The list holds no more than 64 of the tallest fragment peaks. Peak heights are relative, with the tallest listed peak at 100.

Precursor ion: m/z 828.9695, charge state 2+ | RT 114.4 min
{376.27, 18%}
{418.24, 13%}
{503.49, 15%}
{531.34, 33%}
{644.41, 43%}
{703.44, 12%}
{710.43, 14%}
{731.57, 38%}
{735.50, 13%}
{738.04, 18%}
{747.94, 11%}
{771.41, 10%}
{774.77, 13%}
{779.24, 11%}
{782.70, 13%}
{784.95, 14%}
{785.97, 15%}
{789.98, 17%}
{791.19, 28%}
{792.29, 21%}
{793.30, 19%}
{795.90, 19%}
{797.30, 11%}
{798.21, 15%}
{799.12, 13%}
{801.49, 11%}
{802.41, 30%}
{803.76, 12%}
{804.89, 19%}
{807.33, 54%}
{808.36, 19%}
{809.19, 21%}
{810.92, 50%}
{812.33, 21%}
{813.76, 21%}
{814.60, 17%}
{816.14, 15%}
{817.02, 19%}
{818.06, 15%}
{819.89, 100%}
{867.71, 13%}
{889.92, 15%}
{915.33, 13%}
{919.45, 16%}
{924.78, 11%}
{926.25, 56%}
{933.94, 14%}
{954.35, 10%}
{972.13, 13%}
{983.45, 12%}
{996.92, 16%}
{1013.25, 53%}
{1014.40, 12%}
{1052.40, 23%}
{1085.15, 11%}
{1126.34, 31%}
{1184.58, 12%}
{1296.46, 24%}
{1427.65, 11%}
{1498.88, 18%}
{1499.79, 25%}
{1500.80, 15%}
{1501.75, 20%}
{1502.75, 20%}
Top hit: [+229.1629]-MGLLSPSGIGGVSPR
ID confidence: almost certain, 99%
Modified residues: a TMT 6/10/11-plex tag on the N-terminus
Molecular formula: C69[13C]4H126N19[15N]O21S
Calculated monoisotopic mass: 1655.9232 Da
Error: +0.8 ppm
Intensity explained: 30%
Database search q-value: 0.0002
Species: Homo sapiens
Order not fixed by the main ion series: P6-S7, I9-R15
Peak assignments:
819.89  precursor-18^2
926.25  y_10
1013.25  y_11
644.41  b_4
531.34  b_3
1126.34  y_12
1296.46  y_14
418.24  b_2
972.13  b_8
915.33  b_7
1014.40  y_11 13C
954.35  b_8-18

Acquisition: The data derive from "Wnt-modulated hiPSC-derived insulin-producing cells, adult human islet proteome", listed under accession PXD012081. Organism(s): Homo sapiens. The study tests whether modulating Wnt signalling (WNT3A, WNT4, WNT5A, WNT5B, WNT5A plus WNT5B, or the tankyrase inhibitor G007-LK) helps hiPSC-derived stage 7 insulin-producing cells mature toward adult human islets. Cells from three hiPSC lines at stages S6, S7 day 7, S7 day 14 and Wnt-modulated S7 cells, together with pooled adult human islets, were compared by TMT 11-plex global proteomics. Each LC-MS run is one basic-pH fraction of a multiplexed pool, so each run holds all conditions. Sample conditions: run type: fraction series; material: hiPSC-derived pancreatic endocrine cells and adult pancreatic islets (mixed in TMT pool); extract: basic pH reversed-phase peptide fraction. Enzyme used for proteolysis: trypsin. The fragmentation method was CID, and the measurements were made on Orbitrap Fusion. MS2 resolution: low (0.5 m/z tolerance).